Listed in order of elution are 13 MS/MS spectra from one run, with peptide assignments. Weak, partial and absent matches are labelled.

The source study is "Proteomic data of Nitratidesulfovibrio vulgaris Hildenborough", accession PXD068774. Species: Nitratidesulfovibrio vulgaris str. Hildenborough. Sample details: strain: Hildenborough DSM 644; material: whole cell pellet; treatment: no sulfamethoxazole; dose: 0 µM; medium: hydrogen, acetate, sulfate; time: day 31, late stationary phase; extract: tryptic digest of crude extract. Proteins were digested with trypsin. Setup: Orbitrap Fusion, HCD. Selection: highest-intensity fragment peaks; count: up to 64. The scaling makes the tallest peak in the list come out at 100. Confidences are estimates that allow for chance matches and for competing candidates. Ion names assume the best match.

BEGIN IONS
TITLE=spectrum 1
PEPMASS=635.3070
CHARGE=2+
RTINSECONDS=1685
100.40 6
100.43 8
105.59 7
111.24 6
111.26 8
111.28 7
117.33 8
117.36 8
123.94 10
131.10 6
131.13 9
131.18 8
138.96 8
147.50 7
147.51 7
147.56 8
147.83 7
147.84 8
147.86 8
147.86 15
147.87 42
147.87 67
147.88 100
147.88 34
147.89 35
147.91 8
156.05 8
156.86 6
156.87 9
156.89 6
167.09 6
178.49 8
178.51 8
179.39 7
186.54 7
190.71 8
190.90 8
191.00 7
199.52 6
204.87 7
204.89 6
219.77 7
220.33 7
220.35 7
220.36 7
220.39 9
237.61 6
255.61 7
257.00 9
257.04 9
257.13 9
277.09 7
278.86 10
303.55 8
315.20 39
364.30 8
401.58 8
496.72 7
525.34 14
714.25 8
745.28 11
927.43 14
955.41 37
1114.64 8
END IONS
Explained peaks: 315.20 [y3], 525.34 [y5], 745.28 [b6], 955.41 [b8]
Proposed peptides:
  DDNERDPLPAK (prob. 60%)
Precursor neutral mass: 1268.599 Da

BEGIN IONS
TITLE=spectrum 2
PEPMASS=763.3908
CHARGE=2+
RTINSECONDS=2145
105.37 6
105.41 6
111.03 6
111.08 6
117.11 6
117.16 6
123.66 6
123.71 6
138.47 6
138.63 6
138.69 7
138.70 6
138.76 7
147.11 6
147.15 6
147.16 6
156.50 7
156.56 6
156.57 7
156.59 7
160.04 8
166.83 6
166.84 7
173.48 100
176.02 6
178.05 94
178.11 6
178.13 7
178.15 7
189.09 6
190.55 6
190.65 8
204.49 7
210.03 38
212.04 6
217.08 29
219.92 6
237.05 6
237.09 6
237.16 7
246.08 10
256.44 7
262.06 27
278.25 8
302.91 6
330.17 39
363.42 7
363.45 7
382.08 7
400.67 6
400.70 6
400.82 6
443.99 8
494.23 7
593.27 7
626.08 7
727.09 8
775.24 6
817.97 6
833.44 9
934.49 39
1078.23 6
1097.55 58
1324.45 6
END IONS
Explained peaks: 147.11 [y1], 189.09 [a2], 217.08 [b2], 330.17 [b3], 833.44 [y9], 934.49 [y10], 1097.55 [y11]
Proposed peptides:
  SEIVYTAGTSSSPVK (prob. 90%)
Molecular formula: C66H108N16O25
Error: -0.1 ppm
Explained intensity: 23%
Taxon: Nitratidesulfovibrio vulgaris
Precursor neutral mass: 1524.767 Da
Residues the ladder does not order: S1-E2, A7-V14

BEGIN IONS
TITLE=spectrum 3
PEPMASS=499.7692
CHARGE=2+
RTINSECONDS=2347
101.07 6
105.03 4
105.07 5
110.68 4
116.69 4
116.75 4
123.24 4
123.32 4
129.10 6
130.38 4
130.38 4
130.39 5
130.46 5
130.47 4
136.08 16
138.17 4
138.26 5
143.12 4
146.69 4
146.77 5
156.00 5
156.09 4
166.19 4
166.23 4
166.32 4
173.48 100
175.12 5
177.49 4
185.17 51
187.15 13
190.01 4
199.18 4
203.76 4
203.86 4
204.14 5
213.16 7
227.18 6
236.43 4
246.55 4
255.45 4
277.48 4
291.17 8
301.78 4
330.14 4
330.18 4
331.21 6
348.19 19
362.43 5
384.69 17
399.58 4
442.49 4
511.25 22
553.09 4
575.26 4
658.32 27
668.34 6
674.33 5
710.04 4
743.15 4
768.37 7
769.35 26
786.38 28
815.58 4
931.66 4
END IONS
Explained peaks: 101.07 [imm Q], 129.10 [y1-H2O], 136.08 [imm Y], 185.17 [a2], 204.14 [y2], 213.16 [b2], 291.17 [y3], 330.18 [y4-H2O], 348.19 [y4], 384.69 [y7-H2O^2], 511.25 [y5], 658.32 [y6], 768.37 [y7-H2O], 769.35 [y7-NH3], 786.38 [y7]
Proposed peptides:
  LVQFYGSGK (prob. 99%)
Molecular formula: C47H71N11O13
Error: +0.6 ppm
Explained intensity: 44%
Taxon: Nitratidesulfovibrio vulgaris
Precursor neutral mass: 997.524 Da
Residues the ladder does not order: L1-V2, G8-K9

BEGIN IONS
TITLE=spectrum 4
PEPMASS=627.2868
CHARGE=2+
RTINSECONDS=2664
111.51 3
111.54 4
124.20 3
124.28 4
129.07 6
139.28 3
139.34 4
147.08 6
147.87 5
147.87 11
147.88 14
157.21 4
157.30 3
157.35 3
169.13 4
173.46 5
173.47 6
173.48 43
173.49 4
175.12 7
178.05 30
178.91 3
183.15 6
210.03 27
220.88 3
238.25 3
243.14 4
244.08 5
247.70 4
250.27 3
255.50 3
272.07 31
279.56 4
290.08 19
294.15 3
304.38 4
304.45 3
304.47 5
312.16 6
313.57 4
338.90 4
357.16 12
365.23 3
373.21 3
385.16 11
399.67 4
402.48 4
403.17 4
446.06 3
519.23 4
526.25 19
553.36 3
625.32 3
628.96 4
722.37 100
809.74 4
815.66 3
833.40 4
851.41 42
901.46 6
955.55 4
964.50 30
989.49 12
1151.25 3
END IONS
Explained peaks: 175.12 [y1], 243.14 [int(IE)], 272.07 [b2-H2O], 290.08 [b2], 385.16 [b3-H2O], 403.17 [b3], 526.25 [y4], 625.32 [y5], 722.37 [y6], 833.40 [y7-H2O], 851.41 [y7], 964.50 [y8]
Proposed peptides:
  EC(+57.02)IEPVGYMR (prob. 99%)
Molecular formula: C53H84N14O17S2
Error: +0.8 ppm
Explained intensity: 46%
Taxon: Nitratidesulfovibrio vulgaris
Precursor neutral mass: 1252.559 Da
Residues the ladder does not order: E1-C2, G7-M9

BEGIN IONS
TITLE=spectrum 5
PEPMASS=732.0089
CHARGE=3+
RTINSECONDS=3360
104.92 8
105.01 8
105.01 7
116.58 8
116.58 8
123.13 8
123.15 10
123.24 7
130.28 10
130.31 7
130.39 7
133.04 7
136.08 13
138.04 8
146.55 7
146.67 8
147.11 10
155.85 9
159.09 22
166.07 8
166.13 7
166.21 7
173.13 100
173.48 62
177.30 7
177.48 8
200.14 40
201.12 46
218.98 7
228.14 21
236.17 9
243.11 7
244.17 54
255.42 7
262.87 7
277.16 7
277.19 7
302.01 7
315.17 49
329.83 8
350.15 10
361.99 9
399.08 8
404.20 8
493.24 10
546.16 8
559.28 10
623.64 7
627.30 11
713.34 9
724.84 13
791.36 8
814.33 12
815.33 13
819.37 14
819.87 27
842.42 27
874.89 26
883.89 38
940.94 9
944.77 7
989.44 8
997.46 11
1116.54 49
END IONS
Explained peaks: 133.04 [imm C(cam)], 147.11 [y1], 173.13 [a2], 200.14 [int(IN-CO)], 201.12 [b2], 228.14 [int(IN)], 244.17 [y2], 315.17 [b3], 350.15 [int(PDH)], 404.20 [y3], 627.30 [y11^2], 819.37 [y15^2], 819.87 [y15^2 isotope], 874.89 [y16-H2O^2], 883.89 [y16^2], 997.46 [y18^2], 1116.54 [y10]
Proposed peptides:
  SINIEGDPDHPTNEGTLC(+57.02)PK (prob. 90%)
Molecular formula: C91H144N26O35S
Error: +1.8 ppm
Explained intensity: 52%
Taxon: Nitratidesulfovibrio vulgaris
Precursor neutral mass: 2193.005 Da
Residues the ladder does not order: S1-I2, G6-D9, P11-L17

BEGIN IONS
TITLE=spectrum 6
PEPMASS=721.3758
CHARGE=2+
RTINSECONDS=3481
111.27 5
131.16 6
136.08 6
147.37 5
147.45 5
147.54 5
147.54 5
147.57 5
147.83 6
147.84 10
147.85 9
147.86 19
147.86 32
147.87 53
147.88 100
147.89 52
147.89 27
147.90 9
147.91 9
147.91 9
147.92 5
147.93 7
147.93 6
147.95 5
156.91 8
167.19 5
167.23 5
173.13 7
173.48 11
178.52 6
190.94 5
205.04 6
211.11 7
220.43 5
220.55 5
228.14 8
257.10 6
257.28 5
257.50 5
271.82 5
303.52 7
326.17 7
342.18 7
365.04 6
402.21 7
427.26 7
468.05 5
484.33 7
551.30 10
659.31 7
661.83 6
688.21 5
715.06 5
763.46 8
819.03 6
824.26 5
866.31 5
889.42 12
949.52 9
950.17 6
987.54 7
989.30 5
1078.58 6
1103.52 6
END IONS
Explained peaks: 136.08 [imm Y], 173.13 [a2], 484.33 [y4], 763.46 [y7], 949.52 [y9], 1078.58 [y10]
Proposed peptides:
  SLYEADAAHPIVR (prob. 90%)
Molecular formula: C64H100N18O20
Error: +0.6 ppm
Explained intensity: 7%
Taxon: Nitratidesulfovibrio vulgaris
Precursor neutral mass: 1440.737 Da
Residues the ladder does not order: S1-Y3, A5-D6, A7-H9, P10-R13

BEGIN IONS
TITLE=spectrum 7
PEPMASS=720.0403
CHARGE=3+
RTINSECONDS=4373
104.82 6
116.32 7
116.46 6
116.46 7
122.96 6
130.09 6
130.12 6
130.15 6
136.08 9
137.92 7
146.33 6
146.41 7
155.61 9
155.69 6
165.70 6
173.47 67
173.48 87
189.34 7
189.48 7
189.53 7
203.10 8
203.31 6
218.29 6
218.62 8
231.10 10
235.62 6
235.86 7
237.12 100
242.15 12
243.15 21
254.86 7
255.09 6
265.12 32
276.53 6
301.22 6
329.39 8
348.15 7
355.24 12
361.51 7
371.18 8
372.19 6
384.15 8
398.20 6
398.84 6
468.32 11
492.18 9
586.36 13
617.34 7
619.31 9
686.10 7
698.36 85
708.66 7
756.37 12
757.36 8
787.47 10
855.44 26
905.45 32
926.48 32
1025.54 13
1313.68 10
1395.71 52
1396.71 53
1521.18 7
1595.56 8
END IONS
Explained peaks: 242.15 [b3], 355.24 [b4], 468.32 [b5], 586.36 [y6], 905.45 [y9]
Proposed peptides:
  AAVILISDGEANVGM(+15.99)DPVTAAK (prob. 60%)
Precursor neutral mass: 2157.099 Da
Another precursor seems to contribute: TYTEGGGVPC(+57.02)LVAVHQDATGK/3 at m/z 720.68, with 265.12 [b2], 619.31 [y6], 756.37 [y7], 855.44 [y8], 926.48 [y9], 1025.54 [y10], 1395.71 [y13]

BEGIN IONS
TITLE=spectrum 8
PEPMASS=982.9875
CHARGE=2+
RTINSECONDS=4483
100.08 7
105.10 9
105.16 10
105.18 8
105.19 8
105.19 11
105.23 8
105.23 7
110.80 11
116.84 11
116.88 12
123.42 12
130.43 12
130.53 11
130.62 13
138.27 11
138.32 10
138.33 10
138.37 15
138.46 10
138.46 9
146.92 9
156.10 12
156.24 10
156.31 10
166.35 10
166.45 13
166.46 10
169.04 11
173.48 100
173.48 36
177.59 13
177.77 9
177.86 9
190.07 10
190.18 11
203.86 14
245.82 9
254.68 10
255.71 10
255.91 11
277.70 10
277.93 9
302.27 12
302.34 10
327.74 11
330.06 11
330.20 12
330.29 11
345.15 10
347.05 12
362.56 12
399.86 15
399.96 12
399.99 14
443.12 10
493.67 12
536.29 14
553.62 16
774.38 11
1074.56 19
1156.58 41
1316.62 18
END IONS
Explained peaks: 536.29 [b5], 1156.58 [y10], 1316.62 [y11]
Proposed peptides:
  EVVHALC(+57.02)PNVVEMTPNR (prob. 60%)
Precursor neutral mass: 1963.960 Da

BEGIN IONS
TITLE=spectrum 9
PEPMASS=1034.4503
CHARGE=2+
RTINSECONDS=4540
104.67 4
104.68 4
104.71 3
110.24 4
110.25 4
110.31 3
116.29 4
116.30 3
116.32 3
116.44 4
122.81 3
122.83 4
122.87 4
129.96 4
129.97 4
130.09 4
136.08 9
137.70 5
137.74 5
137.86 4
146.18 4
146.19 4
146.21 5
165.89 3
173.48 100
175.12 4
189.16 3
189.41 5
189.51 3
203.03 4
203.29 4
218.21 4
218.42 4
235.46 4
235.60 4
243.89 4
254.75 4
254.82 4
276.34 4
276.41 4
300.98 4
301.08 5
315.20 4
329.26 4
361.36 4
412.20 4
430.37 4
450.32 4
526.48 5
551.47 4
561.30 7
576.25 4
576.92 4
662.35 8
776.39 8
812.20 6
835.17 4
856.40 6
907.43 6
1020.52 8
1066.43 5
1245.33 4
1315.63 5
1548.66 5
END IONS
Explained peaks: 136.08 [imm Y], 175.12 [y1], 561.30 [y5], 576.25 [b6-H2O], 662.35 [y6], 776.39 [y7], 907.43 [y8], 1020.52 [y9]
Proposed peptides:
  NTYGTGC(+57.02)FM(+15.99)LMNTGTEVR (prob. 90%)
Molecular formula: C85H134N24O30S3
Error: +0.0 ppm
Explained intensity: 14%
Taxon: Nitratidesulfovibrio vulgaris
Precursor neutral mass: 2066.886 Da
Residues the ladder does not order: N1-M9, G14-V17

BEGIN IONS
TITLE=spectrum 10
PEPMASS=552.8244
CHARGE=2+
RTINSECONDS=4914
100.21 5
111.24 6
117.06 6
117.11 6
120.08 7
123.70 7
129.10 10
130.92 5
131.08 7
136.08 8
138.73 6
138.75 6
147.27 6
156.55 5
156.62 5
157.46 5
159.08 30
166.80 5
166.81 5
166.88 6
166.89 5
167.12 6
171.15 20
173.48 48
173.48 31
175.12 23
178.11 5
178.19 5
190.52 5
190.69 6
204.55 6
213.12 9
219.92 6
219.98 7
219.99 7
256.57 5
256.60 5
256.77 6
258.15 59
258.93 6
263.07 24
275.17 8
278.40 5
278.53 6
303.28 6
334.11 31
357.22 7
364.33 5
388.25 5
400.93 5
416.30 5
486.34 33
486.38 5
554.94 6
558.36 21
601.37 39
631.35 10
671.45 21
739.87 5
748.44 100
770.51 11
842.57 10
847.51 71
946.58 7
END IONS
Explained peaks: 120.08 [imm F], 131.08 [a2], 159.08 [b2], 175.12 [y1], 258.15 [b3], 357.22 [b4], 486.34 [y4], 601.37 [y5], 748.44 [y6], 847.51 [y7], 946.58 [y8]
Proposed peptides:
  SAVVFDVLVR (prob. 99%)
Molecular formula: C51H85N13O14
Error: +0.3 ppm
Explained intensity: 44%
Taxon: Nitratidesulfovibrio vulgaris
Precursor neutral mass: 1103.634 Da
Residues the ladder does not order: S1-A2, V7-V9

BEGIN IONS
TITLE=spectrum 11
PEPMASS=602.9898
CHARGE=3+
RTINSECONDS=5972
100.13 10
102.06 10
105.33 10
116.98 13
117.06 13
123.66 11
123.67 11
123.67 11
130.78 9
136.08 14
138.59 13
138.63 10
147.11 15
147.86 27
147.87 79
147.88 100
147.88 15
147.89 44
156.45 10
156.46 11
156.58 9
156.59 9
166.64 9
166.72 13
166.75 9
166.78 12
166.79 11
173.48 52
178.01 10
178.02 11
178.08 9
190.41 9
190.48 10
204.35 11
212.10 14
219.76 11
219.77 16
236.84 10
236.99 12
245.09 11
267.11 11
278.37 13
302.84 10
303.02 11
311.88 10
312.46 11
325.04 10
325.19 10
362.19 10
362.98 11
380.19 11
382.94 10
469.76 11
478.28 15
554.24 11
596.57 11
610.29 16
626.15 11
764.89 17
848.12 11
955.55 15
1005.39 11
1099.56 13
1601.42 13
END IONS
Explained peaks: 102.06 [a1], 147.11 [y1], 267.11 [b2], 362.19 [b6^2], 380.19 [b3], 469.76 [y8-NH3^2], 478.28 [y8^2], 610.29 [b5], 955.55 [y8]
Proposed peptides:
  EHLETIEPNLLELEK (prob. 90%)
Molecular formula: C80H131N19O28
Error: +3.6 ppm
Explained intensity: 12%
Taxon: Nitratidesulfovibrio vulgaris
Precursor neutral mass: 1805.948 Da
Residues the ladder does not order: E1-H2, E4-T5, P8-E14

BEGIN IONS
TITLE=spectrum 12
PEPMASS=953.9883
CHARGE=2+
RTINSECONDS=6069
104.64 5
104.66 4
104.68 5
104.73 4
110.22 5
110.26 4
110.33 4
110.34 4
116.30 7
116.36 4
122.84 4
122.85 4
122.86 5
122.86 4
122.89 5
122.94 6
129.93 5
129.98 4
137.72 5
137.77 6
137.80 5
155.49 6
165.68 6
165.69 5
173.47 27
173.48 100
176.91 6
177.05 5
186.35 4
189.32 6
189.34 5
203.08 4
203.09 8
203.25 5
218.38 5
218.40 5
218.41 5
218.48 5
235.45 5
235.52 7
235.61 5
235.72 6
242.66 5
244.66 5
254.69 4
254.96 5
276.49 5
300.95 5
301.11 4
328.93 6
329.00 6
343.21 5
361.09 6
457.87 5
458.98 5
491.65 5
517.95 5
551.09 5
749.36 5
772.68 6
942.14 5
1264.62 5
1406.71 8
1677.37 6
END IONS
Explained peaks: 343.21 [y3], 1264.62 [y11], 1406.71 [y13]
Proposed peptides:
  GGVSSIAAAEVQMLYSPAR (prob. 60%)
Precursor neutral mass: 1905.962 Da

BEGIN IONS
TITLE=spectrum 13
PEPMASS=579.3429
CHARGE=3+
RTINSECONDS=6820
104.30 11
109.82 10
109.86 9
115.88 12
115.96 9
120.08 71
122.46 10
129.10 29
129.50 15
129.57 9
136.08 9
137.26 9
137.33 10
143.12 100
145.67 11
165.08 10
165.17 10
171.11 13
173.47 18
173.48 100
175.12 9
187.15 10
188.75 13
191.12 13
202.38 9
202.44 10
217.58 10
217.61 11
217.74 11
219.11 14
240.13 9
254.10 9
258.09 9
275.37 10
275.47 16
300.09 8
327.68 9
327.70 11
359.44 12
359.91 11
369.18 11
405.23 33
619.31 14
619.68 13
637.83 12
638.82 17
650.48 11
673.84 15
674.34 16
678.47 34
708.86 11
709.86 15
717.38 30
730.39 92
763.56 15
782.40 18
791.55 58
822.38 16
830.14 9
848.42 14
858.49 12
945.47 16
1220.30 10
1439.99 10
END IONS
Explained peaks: 129.10 [y1-H2O], 678.47 [b6], 717.38 [y6], 763.56 [a7], 791.55 [b7], 848.42 [y7], 945.47 [y8]
Proposed peptides:
  LVLRPVLPMLEQAEK (prob. 90%)
Molecular formula: C79H138N20O21S
Error: +0.1 ppm
Explained intensity: 16%
Taxon: Nitratidesulfovibrio vulgaris
Precursor neutral mass: 1735.007 Da
Residues the ladder does not order: L1-V6, L10-K15